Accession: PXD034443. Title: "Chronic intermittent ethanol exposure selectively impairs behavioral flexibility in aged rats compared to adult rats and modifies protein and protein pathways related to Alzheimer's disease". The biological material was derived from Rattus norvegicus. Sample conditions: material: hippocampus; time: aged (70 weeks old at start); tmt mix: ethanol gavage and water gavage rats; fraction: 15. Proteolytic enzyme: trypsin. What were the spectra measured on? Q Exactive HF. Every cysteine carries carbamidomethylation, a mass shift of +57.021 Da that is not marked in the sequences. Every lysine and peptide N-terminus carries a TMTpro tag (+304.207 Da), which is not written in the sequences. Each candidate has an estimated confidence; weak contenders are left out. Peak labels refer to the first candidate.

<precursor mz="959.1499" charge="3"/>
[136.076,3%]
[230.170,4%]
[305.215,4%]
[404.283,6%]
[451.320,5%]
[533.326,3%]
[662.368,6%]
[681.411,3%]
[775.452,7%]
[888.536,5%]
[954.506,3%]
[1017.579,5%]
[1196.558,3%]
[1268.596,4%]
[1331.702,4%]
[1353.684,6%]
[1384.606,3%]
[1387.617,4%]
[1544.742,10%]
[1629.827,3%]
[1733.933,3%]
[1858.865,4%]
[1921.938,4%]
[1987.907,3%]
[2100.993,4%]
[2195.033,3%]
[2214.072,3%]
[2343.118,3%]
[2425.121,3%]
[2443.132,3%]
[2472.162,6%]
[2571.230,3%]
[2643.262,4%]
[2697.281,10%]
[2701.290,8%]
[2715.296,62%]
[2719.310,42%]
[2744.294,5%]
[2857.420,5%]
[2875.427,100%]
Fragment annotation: 451.32 y1; 681.41 y3; 954.51 y6; 1858.87 y13; 1987.91 y14; 2100.99 y15; 2214.07 y16; 2343.12 y17; 2472.16 y18; 404.28 b1; 533.33 b2; 662.37 b3; 775.45 b4; 888.54 b5; 1017.58 b6; 1353.68 b9; 1629.83 b11; 1921.94 b13; 2195.03 b16; 2425.12 b18; 2875.43 precursor; 136.08 Y immonium; 305.22 tag ion
Putative IDs:
1. VEEILEQADYLYESGETEK + a sodium ion in place of a proton (+21.982 Da) (site open), 90%
Source protein: Regulator of microtubule dynamics protein 1 (Rmdn1, Q4G069)
Protein positions: 83-101
Organism: Rattus norvegicus
Neutral mass: 2874.428 Da